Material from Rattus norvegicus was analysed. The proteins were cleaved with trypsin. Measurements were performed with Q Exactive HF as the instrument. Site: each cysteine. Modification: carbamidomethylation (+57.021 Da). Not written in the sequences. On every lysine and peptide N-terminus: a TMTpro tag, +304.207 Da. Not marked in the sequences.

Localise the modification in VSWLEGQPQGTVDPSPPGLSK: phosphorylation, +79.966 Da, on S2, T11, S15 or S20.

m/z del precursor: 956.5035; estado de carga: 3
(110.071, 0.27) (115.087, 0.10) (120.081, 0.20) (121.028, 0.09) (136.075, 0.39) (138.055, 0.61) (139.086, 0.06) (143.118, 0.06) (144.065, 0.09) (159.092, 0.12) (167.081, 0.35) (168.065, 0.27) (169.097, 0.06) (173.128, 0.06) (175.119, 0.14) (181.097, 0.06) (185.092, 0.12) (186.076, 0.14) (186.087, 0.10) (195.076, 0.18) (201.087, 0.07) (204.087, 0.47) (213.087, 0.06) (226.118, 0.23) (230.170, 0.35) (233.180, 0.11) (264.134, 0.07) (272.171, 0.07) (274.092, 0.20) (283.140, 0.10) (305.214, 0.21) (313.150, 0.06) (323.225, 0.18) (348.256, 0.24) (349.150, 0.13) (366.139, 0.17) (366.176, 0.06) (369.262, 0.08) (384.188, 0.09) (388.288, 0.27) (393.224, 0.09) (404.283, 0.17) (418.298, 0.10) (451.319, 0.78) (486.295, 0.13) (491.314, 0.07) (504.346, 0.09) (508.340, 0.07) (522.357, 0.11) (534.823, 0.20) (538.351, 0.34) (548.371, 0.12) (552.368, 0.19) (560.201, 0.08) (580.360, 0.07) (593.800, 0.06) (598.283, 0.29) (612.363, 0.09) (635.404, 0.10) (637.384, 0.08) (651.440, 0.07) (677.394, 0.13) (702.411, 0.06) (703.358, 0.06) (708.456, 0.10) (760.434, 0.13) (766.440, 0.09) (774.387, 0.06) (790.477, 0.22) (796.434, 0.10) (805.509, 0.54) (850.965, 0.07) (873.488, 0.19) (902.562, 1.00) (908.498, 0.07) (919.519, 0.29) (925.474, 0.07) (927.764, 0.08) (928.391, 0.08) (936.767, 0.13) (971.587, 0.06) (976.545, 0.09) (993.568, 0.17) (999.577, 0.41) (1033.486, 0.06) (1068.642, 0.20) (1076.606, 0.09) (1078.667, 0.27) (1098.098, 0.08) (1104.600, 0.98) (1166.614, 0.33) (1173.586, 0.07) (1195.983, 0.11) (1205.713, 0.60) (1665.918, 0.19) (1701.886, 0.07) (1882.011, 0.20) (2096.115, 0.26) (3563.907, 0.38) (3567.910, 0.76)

A modification at S15 accounts for y8 at 1166.614 and b13 at 1701.886, whereas one at T11 does not. The modification must be on S15, not on S20, to fit y2 at 538.351, y5 at 805.509 and y6 at 902.562. Supporting ion data: b5 at 919.519, b7 at 1104.600 and y8 at 1166.614. Fit: S15, not S2. Localized to S15: VSWLEGQPQGTVDPS[Phospho]PPGLSK.

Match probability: 99%
Marked peaks:
- 159.092: immonium W
- 283.140: GQP internal
- 305.214: cleaved tag
- 384.188: PQGT internal
- 404.283: b1
- 451.319: y1
- 486.295: y7-H3PO4 2+
- 491.314: b2
- 534.823: y8-H3PO4 2+
- 538.351: y2
- 598.283: PQGTVD internal
- 651.440: y3
- 677.394: b3
- 708.456: y4
- 790.477: b4
- 805.509: y5
- 902.562: y6
- 919.519: b5
- 971.587: y7-H3PO4
- 976.545: b6
- 1068.642: y8-H3PO4
- 1076.606: a7
- 1104.600: b7
- 1166.614: y8
- 1665.918: y14-H3PO4
- 1701.886: b13